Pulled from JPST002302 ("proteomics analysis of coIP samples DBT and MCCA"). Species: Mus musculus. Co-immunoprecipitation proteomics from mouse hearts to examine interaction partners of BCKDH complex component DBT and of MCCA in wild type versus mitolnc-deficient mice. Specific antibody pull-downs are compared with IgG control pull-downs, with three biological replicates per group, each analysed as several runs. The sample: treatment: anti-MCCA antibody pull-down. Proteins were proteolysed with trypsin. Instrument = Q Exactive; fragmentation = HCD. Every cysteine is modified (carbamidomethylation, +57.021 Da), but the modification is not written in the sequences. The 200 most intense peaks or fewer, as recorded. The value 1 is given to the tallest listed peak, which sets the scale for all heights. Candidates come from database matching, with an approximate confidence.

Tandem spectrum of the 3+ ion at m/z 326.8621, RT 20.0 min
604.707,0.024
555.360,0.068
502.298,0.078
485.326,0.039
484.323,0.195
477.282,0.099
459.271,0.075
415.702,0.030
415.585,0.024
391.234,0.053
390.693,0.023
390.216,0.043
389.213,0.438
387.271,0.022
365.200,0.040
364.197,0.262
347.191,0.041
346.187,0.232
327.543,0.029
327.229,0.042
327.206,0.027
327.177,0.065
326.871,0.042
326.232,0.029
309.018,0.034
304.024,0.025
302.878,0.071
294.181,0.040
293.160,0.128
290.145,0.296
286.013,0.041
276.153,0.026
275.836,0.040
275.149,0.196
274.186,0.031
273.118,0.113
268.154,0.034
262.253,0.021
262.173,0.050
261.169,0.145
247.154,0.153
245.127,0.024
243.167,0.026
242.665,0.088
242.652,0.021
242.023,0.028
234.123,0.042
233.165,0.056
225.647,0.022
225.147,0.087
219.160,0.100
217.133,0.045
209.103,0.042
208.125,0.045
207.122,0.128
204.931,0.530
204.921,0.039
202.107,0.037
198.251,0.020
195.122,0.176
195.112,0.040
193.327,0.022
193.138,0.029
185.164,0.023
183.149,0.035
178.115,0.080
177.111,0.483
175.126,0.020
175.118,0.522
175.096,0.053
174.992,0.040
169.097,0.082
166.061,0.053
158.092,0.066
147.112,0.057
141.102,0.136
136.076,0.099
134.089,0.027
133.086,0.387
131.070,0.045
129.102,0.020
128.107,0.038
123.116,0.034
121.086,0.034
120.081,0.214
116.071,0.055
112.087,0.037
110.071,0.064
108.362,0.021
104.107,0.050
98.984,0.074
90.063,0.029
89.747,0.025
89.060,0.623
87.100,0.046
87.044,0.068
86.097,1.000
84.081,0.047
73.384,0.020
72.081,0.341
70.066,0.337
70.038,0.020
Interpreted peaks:
86.097,L/I immonium
175.118,y(1)
389.213,y(3)
72.081,V immonium
290.145,y(2)
364.197,b(3)
346.187,b(3)-H2O
275.149,b(2)-H2O
293.160,b(2)
273.118,y(2)-NH3
477.282,b(4)
502.298,y(4)
459.271,b(4)-H2O
158.092,y(1)-NH3
110.071,H immonium
87.100,L/I immonium M+1
390.216,y(3) M+1
209.103,int. HA
347.191,b(3)-H2O M+1
195.112,y(3)^2
365.200,b(3) M+1
128.107,a(1)
112.087,R-NH3 immonium
276.153,b(2)-H2O M+1
Putative IDs:
  [Acetyl]-IHALLVDR	75%
Neutral mass: 977.564 Da